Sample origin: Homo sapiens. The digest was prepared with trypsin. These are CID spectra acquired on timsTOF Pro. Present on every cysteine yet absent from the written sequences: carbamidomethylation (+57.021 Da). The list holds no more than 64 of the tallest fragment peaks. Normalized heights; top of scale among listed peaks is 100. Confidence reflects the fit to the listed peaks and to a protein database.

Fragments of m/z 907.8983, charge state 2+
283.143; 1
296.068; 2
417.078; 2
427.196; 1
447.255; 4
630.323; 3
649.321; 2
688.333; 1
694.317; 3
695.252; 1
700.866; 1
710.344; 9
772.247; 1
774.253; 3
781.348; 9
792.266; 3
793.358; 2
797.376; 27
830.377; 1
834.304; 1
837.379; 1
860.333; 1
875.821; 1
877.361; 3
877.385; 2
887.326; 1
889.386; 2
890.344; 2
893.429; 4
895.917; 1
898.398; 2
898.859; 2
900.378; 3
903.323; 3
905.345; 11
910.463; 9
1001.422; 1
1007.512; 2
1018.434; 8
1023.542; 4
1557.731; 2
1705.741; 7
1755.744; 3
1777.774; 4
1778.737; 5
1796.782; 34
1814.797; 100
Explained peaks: no assignments
Leading candidate: unknown
Precursor neutral mass: 1813.782 Da